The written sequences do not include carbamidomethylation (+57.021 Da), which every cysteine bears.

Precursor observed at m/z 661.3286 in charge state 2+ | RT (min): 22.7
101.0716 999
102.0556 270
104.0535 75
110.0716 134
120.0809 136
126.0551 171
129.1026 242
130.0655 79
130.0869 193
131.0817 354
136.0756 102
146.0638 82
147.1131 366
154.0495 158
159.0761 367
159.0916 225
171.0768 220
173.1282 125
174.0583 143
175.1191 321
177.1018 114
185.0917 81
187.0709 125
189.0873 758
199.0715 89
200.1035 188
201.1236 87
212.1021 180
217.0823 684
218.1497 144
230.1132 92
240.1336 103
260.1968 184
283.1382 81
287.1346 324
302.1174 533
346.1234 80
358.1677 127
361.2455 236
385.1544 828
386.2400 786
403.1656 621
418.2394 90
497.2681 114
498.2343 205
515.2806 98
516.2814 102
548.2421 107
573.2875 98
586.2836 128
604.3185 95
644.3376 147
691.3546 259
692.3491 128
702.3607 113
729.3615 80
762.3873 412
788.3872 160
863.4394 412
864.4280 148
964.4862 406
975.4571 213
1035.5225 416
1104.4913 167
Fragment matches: {"175.1191": "y1 +R", "418.2394": "y4 +TAA", "604.3185": "y5 +W", "691.3546": "y6 +S", "762.3873": "y7 +A", "863.4394": "y8 +T", "964.4862": "y9 +T", "1035.5225": "y10 +A", "159.0761": "b2 +SA", "287.1346": "b3 +Q", "358.1677": "b4 +A", "573.2875": "y11-18^2+", "131.0817": "a2", "101.0716": "Imm-Q", "159.0916": "Imm-W"}
Assignment: SAQATTASWTAAR [secure, 99%]
PTMs: none
Formula: C55H88N18O20
Precursor error: +0.3 ppm
Intensity explained: 32%
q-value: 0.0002
Observed mass: 1320.643 Da
Order not shown by the fragments: S1-A2, T10-A12
Another precursor seems to contribute: SEEGESWEPAAK, 2+, precursor 660.29. Ions: y1 147.1131, b2 217.0823, y2 218.1497, b3 346.1234, y4 386.2400, y5 515.2806, y7 788.3872

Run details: The peptides result from digestion with trypsin. Fragmented using HCD.